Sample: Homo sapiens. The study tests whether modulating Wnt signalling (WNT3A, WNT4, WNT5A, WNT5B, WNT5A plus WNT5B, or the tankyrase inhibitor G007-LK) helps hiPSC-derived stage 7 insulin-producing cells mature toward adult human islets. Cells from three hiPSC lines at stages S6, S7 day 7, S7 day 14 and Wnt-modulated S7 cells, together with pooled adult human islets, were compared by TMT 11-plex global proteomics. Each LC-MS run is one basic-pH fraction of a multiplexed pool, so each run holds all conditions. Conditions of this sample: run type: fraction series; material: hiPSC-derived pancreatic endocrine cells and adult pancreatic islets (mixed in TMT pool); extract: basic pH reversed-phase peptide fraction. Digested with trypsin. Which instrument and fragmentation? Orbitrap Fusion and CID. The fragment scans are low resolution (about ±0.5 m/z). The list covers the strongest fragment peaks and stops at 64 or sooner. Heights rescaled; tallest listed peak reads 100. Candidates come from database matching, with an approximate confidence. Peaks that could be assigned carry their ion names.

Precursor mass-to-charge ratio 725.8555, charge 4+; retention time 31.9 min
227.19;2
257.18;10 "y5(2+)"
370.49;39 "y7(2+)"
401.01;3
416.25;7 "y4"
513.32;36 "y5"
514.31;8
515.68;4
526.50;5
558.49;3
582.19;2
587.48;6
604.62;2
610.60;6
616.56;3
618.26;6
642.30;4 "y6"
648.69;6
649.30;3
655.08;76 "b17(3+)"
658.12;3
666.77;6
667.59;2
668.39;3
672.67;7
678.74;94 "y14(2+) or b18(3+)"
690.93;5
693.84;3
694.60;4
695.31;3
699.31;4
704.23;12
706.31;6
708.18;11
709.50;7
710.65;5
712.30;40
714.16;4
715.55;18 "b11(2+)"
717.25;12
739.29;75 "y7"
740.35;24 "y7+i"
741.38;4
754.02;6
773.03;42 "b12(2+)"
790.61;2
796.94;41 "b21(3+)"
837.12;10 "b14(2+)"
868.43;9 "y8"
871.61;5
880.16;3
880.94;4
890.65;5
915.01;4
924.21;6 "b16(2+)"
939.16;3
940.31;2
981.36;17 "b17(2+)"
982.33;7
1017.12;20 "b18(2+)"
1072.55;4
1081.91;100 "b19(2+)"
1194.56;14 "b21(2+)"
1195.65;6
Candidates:
1. [TMT6plex]-RREEGPPPPSPDGASSDAEPEPPSGR 0.99
Modifications: a TMT 6/10/11-plex tag on the N-terminus; Elemental formula: C118[13C]4H191N36[15N]O45; Precursor mass error: +1.0 ppm; Explained intensity: 72%; Cleavages seen: 10 of 25; Source protein: Structural maintenance of chromosomes protein 4 (SMC4, Q9NTJ3); Protein positions: 13-38; Taxon: Homo sapiens